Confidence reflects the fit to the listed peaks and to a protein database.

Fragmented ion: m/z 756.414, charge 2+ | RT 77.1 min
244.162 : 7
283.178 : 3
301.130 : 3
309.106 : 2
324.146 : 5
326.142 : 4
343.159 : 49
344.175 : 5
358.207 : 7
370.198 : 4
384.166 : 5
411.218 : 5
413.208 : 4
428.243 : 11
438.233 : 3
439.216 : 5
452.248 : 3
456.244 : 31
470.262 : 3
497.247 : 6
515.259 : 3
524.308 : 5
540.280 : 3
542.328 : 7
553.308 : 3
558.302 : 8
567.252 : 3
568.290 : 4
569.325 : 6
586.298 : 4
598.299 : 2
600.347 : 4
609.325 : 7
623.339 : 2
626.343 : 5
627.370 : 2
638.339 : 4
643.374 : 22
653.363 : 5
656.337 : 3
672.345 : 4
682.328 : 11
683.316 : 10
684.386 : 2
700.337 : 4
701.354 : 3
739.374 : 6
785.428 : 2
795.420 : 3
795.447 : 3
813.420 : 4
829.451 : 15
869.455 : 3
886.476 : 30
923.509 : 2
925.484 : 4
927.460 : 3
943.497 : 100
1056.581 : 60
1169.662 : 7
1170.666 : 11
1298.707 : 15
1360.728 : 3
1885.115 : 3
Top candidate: NVELLGGWTLANPK
Confidence in the match: firm, 99%
Mods: none
Monoisotopic mass: 1510.8144 Da
Bonds covered: 10 of 13
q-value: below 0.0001
Stretches of unproven order: N1-V2, L10-A11, P13-K14
Annotated peaks: 943.50 y9, 1056.58 y10, 343.16 b3, 456.24 b4, 886.48 y8, 643.37 y6, 829.45 y7, 1298.71 y12, 244.16 y2, 358.21 y3, 542.33 y5, 1169.66 y11, 609.33 b6-NH3, 569.33 b5, 626.34 b6, 439.22 b4-NH3, 925.48 y9-H2O, 438.23 b4-H2O, 301.13 int. GGW, 869.46 b8

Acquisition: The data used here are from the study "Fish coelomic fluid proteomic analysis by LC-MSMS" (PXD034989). enzyme=trypsin. Which instrument? timsTOF Pro.